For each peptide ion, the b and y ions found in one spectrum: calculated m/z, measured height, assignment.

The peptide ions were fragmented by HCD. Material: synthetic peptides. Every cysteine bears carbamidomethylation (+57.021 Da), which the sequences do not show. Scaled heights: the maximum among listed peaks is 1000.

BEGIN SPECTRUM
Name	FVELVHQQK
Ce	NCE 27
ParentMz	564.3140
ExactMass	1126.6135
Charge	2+
#m/z (Th),rel_int,ion
147.113,60,y1
247.144,470,b2
275.171,40,y2
376.187,300,b3
376.724,30,y6^2
403.230,100,y3
441.246,350,y7^2
489.271,150,b4
490.780,230,y8^2
540.289,430,y4
588.339,40,b5
639.357,340,y5
725.398,70,b6
752.441,320,y6
853.457,50,b7
881.484,1000,y7
980.552,70,y8
981.515,80,b8
END SPECTRUM

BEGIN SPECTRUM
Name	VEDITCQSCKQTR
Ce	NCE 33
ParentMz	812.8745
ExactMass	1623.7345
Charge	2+
#m/z (Th),rel_int,ion
175.119,110,y1
229.118,260,b2
276.167,120,y2
344.145,880,b3
404.225,160,y3
457.229,80,b4
532.320,80,y4
534.240,240,y8^2
558.277,50,b5
584.763,380,y9^2
641.306,280,y10^2
692.351,180,y5
698.819,440,y11^2
718.308,20,b6
763.340,190,y12^2
779.383,450,y6
846.366,40,b7
907.441,330,y7
933.398,20,b8
1067.472,680,y8
1168.520,1000,y9
1281.604,110,y10
1349.582,30,b11
1396.631,210,y11
1525.673,30,y12
END SPECTRUM

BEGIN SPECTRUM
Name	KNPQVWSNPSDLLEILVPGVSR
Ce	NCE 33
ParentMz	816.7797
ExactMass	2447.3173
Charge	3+
#m/z (Th),rel_int,ion
175.119,60,y1
258.150,40,y5^2
262.151,40,y2
418.241,40,y4
468.257,40,b4
515.294,1000,y5
567.325,190,b5
569.786,20,b10^2
614.362,600,y6
627.299,120,b11^2
683.841,190,b12^2
727.446,570,y7
740.383,70,b13^2
753.404,70,b6
804.904,110,b14^2
840.530,290,y8
861.446,30,b15^2
954.479,120,b8
969.573,350,y9
1082.657,90,y10
1195.741,10,y11
1253.591,70,b11
1310.768,10,y12
1366.675,40,b12
END SPECTRUM

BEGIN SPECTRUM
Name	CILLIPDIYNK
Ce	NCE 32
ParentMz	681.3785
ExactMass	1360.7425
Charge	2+
#m/z (Th),rel_int,ion
147.113,50,y1
261.156,140,y2
274.122,820,b2
375.195,10,y6^2
387.206,710,b3
424.219,190,y3
500.290,220,b4
537.303,170,y4
613.374,20,b5
652.330,30,y5
749.383,1000,y6
862.467,320,y7
975.551,210,y8
1088.635,340,y9
END SPECTRUM

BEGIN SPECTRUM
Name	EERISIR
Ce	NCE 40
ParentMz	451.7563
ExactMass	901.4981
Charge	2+
#m/z (Th),rel_int,ion
175.119,1000,y1
259.092,50,b2
288.203,130,y2
322.714,340,y5^2
375.235,780,y3
387.235,410,y6^2
415.194,180,b3
488.319,570,y4
528.278,50,b4
615.310,300,b5
728.394,90,b6
END SPECTRUM

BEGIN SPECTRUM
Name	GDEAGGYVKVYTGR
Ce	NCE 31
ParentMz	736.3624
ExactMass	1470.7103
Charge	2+
#m/z (Th),rel_int,ion
173.056,380,b2
175.119,130,y1
232.140,110,y2
302.098,540,b3
333.188,210,y3
373.135,110,b4
411.745,30,y7^2
430.157,70,b5
487.178,90,b6
493.277,60,y8^2
496.251,710,y4
521.788,220,y9^2
550.298,560,y10^2
585.817,780,y11^2
595.320,700,y5
650.242,130,b7
650.338,720,y12^2
707.852,130,y13^2
723.415,1000,y6
749.310,110,b8
822.483,670,y7
877.405,30,b9
976.473,180,b10
985.547,260,y8
1042.568,320,y9
1099.589,860,y10
1139.537,60,b11
1170.627,270,y11
1299.669,30,y12
END SPECTRUM

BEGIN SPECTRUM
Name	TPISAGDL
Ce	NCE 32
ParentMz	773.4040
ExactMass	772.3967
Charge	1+
#m/z (Th),rel_int,ion
132.102,140,y1
199.108,810,b2
247.129,150,y2
304.150,270,y3
312.192,1000,b3
375.187,130,y4
399.224,900,b4
462.219,510,y5
470.261,310,b5
527.282,200,b6
575.304,60,y6
642.309,590,b7
672.356,410,y7
END SPECTRUM

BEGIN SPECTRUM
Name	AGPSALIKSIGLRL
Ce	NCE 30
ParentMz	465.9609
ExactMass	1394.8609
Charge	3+
#m/z (Th),rel_int,ion
129.066,190,b2
226.119,50,b3
313.151,50,b4
393.763,150,y7^2
450.305,150,y8^2
458.309,540,y4
506.848,80,y9^2
542.366,420,y10^2
571.393,240,y5
585.882,1000,y11^2
634.408,640,y12^2
658.425,770,y6
662.919,480,y13^2
786.520,340,y7
899.604,220,y8
1012.688,70,y9
END SPECTRUM

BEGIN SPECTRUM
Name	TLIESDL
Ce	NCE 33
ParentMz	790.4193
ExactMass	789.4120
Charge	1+
#m/z (Th),rel_int,ion
132.102,60,y1
215.139,1000,b2
247.129,110,y2
328.223,220,b3
334.161,60,y3
457.266,90,b4
463.203,50,y4
576.288,30,y5
659.325,20,b6
END SPECTRUM

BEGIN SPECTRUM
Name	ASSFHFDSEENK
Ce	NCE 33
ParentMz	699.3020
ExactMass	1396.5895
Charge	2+
#m/z (Th),rel_int,ion
147.113,500,y1
159.076,170,b2
246.108,70,b3
261.156,1000,y2
390.198,160,y3
393.177,20,b4
503.217,850,y8^2
504.707,20,b9^2
519.241,100,y4
530.236,590,b5
576.751,190,y9^2
606.273,470,y5
620.267,290,y10^2
663.784,250,y11^2
677.304,290,b6
721.300,510,y6
792.331,330,b7
868.368,910,y7
879.363,160,b8
1005.427,580,y8
1008.406,280,b9
1137.448,360,b10
1152.496,90,y9
1239.528,70,y10
1251.491,130,b11
1326.560,20,y11
END SPECTRUM

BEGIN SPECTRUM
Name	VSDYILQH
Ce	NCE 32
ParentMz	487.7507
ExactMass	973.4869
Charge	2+
#m/z (Th),rel_int,ion
156.077,1000,y1
187.108,260,b2
284.135,310,y2
302.135,150,b3
397.219,390,y3
510.303,220,y4
673.367,190,y5
788.394,180,y6
875.426,420,y7
END SPECTRUM

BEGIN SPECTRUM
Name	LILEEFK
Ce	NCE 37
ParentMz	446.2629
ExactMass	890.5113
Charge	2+
#m/z (Th),rel_int,ion
147.113,410,y1
227.175,290,b2
294.181,1000,y2
423.224,240,y3
552.266,270,y4
665.350,670,y5
778.435,140,y6
END SPECTRUM